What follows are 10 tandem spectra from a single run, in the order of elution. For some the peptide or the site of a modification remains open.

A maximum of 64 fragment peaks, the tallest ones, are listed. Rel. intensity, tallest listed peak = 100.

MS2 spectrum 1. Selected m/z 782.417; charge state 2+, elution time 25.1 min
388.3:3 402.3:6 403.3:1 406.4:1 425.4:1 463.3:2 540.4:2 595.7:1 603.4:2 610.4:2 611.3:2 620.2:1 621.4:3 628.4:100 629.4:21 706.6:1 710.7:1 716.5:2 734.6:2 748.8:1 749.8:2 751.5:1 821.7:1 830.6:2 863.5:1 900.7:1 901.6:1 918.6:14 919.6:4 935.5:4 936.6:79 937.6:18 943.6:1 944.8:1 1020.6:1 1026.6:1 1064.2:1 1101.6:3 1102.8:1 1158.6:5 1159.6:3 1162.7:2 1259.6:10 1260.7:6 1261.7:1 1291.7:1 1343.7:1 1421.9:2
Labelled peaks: y3 402.3 | y5 628.4 | y7 830.6 | y10 1101.6 | y11 1158.6 | b4 621.4 | b7 936.6 | b9 1162.7 | y5-NH3 611.3 | b5-H2O 716.5 | b7-H2O 918.6 | y3 isotope 403.3 | y5 isotope 629.4 | b7-H2O isotope 919.6 | b7 isotope 937.6 | y10 isotope 1102.8 | y11 isotope 1159.6
Candidate: (+304.21)-TGGTLSDPEVQR
ID confidence: 99%
Calculated monoisotopic mass: 1562.8207 Da
Source protein: DENN domain containing 1A (Dennd1a, A0ABK0LPF5)

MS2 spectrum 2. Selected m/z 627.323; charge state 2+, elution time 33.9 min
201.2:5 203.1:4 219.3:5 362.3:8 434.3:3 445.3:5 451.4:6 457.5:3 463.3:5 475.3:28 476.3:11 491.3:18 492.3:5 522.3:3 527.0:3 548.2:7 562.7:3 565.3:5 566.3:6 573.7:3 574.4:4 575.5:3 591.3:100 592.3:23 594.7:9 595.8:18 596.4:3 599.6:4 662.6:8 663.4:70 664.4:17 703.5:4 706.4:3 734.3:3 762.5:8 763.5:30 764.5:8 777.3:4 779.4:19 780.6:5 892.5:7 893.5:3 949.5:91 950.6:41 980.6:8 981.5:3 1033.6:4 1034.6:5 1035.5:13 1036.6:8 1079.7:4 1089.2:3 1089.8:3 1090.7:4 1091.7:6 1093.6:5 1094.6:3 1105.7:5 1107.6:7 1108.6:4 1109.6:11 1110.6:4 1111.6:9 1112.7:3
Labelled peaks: y4 591.3 | b2 463.3 | b3 592.3 | b4 663.4 | b6 893.5 | b2-H2O 445.3 | b4 isotope 664.4
Candidate: (+304.21)-TGEATEWR
ID confidence: 80%
Not ruled out: something unlisted (confidence 20%)

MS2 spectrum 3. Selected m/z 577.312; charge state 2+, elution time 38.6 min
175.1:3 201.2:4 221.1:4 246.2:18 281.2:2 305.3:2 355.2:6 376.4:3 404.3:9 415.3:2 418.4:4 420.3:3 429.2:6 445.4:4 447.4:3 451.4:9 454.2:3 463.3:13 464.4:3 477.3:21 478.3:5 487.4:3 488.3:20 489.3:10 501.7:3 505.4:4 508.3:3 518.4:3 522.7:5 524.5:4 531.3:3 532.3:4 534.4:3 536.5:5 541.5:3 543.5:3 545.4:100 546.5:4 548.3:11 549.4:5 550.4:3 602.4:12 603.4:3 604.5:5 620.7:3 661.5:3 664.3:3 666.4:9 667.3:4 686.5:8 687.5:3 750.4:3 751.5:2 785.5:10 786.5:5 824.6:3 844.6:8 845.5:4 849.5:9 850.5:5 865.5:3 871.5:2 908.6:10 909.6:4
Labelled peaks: y1 175.1 | y2 246.2 | y4 488.3 | y6 750.4 | b1 404.3 | b3 666.4 | b5 908.6 | a1 376.4 | b3 isotope 667.3 | b5 isotope 909.6
Candidate: (+304.21)-VM(+15.99)DLEAR
ID confidence: 90%
Calculated monoisotopic mass: 1152.6116 Da
Source protein: NHL repeat containing 2 (Nhlrc2, A0ABK0M4I3)

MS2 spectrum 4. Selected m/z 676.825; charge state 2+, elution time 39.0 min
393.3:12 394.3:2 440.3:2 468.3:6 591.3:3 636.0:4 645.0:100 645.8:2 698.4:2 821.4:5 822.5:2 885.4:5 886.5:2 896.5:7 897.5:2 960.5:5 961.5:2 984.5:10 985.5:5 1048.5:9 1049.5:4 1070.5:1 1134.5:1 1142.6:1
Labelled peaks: y3 393.3 | y7 885.4 | b1 468.3 | b3 698.4 | b5 960.5 | a1 440.3 | y3 isotope 394.3 | y7 isotope 886.5 | b5 isotope 961.5
Candidate: (+304.21)-YTEM(+15.99)DFAR
ID confidence: 90%
Calculated monoisotopic mass: 1351.6385 Da

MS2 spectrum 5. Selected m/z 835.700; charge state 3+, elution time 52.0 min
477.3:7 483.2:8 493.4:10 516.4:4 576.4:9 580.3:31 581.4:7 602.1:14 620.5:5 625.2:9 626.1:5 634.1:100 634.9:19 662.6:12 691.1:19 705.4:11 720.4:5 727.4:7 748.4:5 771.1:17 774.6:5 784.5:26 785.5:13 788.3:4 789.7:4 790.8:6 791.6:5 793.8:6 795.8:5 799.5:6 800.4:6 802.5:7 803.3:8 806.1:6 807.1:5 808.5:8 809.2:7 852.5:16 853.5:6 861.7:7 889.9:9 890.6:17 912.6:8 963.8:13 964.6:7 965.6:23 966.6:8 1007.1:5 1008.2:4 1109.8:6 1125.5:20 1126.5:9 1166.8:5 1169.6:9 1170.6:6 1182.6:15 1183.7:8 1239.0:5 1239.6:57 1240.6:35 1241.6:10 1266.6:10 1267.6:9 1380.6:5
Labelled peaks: y4 493.4 | y5 580.3 | y6 727.4 | y7 784.5 | y8 912.6 | y10 1169.6 | y11 1266.6 | y11 2+ 634.1 | y12 2+ 662.6 | y13 1380.6 | y13 2+ 691.1 | y14 2+ 771.1 | b2 477.3 | b3 576.4 | b4 705.4 | b5 852.5 | b7 1125.5 | b8 1182.6 | b9 1239.6 | b13 2+ 861.7 | b14 2+ 889.9 | b15 2+ 963.8 | b16 2+ 1007.1 | b6 or y17 2+ 965.6 | y5 isotope 581.4 | y7 isotope 785.5 | b5 isotope 853.5 | b7 isotope 1126.5 | y10 isotope 1170.6 | b8 isotope 1183.7 | b9 isotope 1240.6 | y11 isotope 1267.6
Candidate: (+304.21)-GDVEM(+15.99)LC(+57.02)GGPPC(+57.02)QGFSGM(+15.99)NR
ID confidence: 99%
Calculated monoisotopic mass: 2504.0859 Da
Source protein: DNA (cytosine-5)-methyltransferase 1 (Dnmt1, Q9Z330)

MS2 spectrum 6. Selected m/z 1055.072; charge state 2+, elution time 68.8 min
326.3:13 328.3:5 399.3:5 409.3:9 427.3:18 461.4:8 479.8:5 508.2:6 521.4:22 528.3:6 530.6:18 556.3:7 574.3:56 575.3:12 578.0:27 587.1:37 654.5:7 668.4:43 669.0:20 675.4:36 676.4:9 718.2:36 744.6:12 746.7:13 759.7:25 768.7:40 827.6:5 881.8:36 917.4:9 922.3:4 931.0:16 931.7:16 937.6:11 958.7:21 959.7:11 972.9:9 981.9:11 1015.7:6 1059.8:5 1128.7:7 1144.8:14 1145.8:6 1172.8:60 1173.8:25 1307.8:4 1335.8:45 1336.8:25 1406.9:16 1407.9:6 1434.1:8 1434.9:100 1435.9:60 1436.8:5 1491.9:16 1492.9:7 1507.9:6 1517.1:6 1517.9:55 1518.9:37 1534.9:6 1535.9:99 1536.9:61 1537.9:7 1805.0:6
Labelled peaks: y5 574.3 | y6 675.4 | y8 937.6 | b1 461.4 | b4 744.6 | b6 958.7 | b7 1059.8 | b8 1172.8 | b8 2+ 587.1 | b9 1335.8 | b9 2+ 668.4 | b10 1434.9 | b10 2+ 718.2 | b11 1535.9 | b11 2+ 768.7 | b13 2+ 881.8 | b15 2+ 981.9 | y5-H2O 556.3 | b5-H2O 827.6 | b8-H2O 2+ 578.0 | b11-H2O 1517.9 | b11-H2O 2+ 759.7 | a8 1144.8 | a9 1307.8 | a10 1406.9 | a11 1507.9 | y5 isotope 575.3 | y6 isotope 676.4 | b6 isotope 959.7 | b8 isotope 1173.8 | b9 isotope 1336.8 | b10 isotope 1435.9 | b11-H2O isotope 1518.9 | b11 isotope 1536.9
Candidate: (+304.21)-RGPETLTLYVTPEVTE
ID confidence: 99%
Calculated monoisotopic mass: 2108.1308 Da
Source protein: Serine protease HTRA2, mitochondrial (Htra2, F7FLZ6)

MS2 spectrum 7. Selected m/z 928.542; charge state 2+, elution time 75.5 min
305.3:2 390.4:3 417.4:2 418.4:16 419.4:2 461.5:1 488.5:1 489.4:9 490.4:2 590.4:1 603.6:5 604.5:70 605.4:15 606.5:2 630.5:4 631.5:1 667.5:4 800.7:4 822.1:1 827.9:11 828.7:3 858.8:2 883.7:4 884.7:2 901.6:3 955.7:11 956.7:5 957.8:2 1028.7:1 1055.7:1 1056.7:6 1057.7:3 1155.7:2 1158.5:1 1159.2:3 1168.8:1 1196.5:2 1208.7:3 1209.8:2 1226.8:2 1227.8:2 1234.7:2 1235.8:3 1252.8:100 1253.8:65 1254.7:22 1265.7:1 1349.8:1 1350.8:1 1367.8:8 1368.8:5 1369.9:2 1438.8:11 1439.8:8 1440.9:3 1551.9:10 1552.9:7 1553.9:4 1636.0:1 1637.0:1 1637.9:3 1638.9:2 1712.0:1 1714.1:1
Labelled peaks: y5 630.5 | y8 955.7 | y9 1056.7 | y11 1252.8 | y12 1367.8 | y13 1438.8 | b1 418.4 | b2 489.4 | b3 604.5 | b5 800.7 | b6 901.6 | b9 1226.8 | y11-NH3 1235.8 | b6-H2O 883.7 | b9-H2O 1208.7 | a1 390.4 | a2 461.5 | b1 isotope 419.4 | b2 isotope 490.4 | b3 isotope 605.4 | y5 isotope 631.5 | b6-H2O isotope 884.7 | y8 isotope 956.7 | y9 isotope 1057.7 | b9-H2O isotope 1209.8 | b9 isotope 1227.8 | y11 isotope 1253.8 | y12 isotope 1368.8 | y13 isotope 1439.8
Candidate: (+304.21)-LADPVTPVETILQR
ID confidence: 99%
Calculated monoisotopic mass: 1855.0722 Da

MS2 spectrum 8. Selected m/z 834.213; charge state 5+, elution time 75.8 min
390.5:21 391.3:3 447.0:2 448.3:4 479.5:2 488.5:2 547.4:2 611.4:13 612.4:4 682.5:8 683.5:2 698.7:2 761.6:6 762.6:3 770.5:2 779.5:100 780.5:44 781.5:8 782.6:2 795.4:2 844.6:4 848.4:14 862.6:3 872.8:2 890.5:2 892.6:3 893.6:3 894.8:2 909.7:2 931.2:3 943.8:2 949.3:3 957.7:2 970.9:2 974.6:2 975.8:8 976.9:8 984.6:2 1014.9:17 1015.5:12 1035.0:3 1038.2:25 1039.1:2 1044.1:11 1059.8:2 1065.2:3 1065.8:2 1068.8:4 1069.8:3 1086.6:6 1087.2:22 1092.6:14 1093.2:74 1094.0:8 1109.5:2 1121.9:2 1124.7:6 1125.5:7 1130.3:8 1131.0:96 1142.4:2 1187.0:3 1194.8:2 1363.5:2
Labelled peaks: y4 448.3 | y5 611.4 | y6 682.5 | y7 779.5 | y7 2+ 390.5 | y8 892.6 | y8 2+ 447.0 | b5 862.6 | b24 3+ 1014.9 | b26 3+ 1092.6 | b27 3+ 1130.3 | y7-H2O 761.6 | b5-H2O 844.6 | b6-H2O 957.7 | y5 isotope 612.4 | y6 isotope 683.5 | y7-H2O isotope 762.6 | y7 isotope 780.5
Candidate: (+304.21)-ELLDSLPM(+15.99)DAYTHGC(+57.02)ILHPELTVDSM(+15.99)IPAYATTR
ID confidence: 90%
Calculated monoisotopic mass: 4166.0317 Da
Source protein: Ganglioside-induced differentiation-associated protein 1 (Gdap1, D4A5X7)

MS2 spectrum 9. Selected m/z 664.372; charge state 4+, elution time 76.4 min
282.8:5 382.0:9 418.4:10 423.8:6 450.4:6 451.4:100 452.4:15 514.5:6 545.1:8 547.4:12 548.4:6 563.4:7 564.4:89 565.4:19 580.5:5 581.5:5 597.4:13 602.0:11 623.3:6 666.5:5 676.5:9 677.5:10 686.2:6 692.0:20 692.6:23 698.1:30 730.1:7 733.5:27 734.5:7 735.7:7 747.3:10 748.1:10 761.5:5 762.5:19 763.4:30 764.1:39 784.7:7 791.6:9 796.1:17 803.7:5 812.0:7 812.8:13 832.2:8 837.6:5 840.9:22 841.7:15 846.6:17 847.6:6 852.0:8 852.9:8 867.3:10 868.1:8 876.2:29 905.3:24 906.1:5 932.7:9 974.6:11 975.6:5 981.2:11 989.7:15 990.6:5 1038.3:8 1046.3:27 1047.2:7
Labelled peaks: y1 451.4 | y2 564.4 | y2 2+ 282.8 | y3 677.5 | y4 791.6 | y8 2+ 581.5 | y13 2+ 905.3 | b1 418.4 | b2 547.4 | b3 676.5 | b4 733.5 | b5 846.6 | b6 974.6 | b11 2+ 812.0 | b13 2+ 876.2 | b14 2+ 932.7 | b15 2+ 989.7 | y12 2+ or b12 2+ 840.9 | b16 2+ or y16-NH3 2+ 1046.3 | y1 isotope 452.4 | y2 isotope 565.4 | b4 isotope 734.5 | b5 isotope 847.6
Candidate: (+304.21)-LEEGLQNNQYEGALNLLK(+304.21)
ID confidence: 99%
Calculated monoisotopic mass: 2653.4537 Da
Source protein: WD repeat domain 36 (Wdr36, F1MA04)

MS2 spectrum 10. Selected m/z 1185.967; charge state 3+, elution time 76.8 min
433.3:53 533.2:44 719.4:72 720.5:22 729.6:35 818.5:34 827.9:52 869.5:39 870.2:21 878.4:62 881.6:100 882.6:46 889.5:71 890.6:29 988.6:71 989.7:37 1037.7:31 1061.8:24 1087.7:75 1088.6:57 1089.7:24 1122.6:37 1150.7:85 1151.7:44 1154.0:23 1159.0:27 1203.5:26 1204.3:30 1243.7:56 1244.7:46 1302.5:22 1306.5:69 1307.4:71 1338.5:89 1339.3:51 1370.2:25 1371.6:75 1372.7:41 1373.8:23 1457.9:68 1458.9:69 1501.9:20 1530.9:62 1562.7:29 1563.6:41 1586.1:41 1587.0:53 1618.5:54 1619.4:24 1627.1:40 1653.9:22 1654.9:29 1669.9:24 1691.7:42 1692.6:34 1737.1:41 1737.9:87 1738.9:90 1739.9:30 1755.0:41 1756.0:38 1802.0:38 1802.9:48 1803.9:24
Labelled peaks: y5 533.2 | y7 719.4 | y8 818.5 | y9 889.5 | y10 988.6 | y11 1087.7 | y13 1243.7 | y19 1802.0 | y25 2+ 1203.5 | y27 2+ 1338.5 | y31 2+ 1562.7 | b1 433.3 | b5 881.6 | b6 1037.7 | b7 1150.7 | b10 1457.9 | b10 2+ 729.6 | b13 1755.0 | b24 2+ 1370.2 | b31 2+ 1691.7 | b13-H2O 1737.1 | y7 isotope 720.5 | b5 isotope 882.6 | y9 isotope 890.6 | y10 isotope 989.7 | y11 isotope 1088.6 | b7 isotope 1151.7 | y13 isotope 1244.7 | b10 isotope 1458.9 | b13 isotope 1756.0 | y19 isotope 1802.9
Candidate: (+304.21)-QGLYDRLPPLPVTPGM(+15.99)EGAGVVVAVGEGVSDR
ID confidence: 99%
Calculated monoisotopic mass: 3554.8710 Da
Source protein: Synaptic vesicle membrane protein VAT-1 homolog (Vat1, Q3MIE4)

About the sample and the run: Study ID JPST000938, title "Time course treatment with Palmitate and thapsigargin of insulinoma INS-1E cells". The sample was taken from Rattus rattus. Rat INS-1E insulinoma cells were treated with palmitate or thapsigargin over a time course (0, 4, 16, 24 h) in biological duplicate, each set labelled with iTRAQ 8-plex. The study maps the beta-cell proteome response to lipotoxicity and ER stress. The sample: material: INS-1E insulinoma cells; strain: INS-1E. The proteins underwent trypsin digestion. Instrument and fragmentation method: LTQ Orbitrap Velos, CID. Fragment masses are of low resolution, good to about 0.5 m/z.